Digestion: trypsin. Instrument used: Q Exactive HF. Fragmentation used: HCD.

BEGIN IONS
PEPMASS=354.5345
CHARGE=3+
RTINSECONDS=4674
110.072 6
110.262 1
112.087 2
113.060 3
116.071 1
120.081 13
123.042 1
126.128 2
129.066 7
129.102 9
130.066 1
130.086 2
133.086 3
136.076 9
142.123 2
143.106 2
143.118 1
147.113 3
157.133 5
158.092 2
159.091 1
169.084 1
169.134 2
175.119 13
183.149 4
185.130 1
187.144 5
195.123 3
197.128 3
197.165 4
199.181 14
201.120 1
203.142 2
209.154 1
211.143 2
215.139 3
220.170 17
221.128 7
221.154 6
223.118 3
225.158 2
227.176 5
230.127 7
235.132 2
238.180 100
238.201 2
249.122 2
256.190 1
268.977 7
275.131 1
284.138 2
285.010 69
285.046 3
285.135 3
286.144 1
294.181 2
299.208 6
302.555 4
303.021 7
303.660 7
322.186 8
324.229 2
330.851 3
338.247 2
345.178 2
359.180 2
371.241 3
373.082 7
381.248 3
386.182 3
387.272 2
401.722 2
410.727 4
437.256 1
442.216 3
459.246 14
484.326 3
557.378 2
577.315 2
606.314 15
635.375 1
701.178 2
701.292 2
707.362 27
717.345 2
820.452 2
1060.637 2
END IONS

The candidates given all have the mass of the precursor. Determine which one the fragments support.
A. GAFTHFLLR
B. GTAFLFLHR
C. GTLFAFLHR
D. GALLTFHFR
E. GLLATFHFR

D = GALLTFHFR. Matched b and y ions by option: 2 for A, 1 for B, 2 for C, 10 for D and 7 for E.

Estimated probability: 99%
What each peak is:
| m/z | ion |
|---|---|
| 110.072 | imm H |
| 112.087 | imm R-NH3 |
| 120.081 | imm F |
| 129.066 | b2+ |
| 158.092 | y1-NH3+ |
| 175.119 | y1+ |
| 230.127 | y3++ |
| 303.660 | y4++ |
| 322.186 | y2+ |
| 345.178 | y5-H2O++ |
| 386.182 | TFH internal |
| 401.722 | y6-H2O++ |
| 410.727 | y6++ |
| 442.216 | y3-NH3+ |
| 459.246 | y3+ |
| 606.314 | y4+ |
| 707.362 | y5+ |
| 820.452 | y6+ |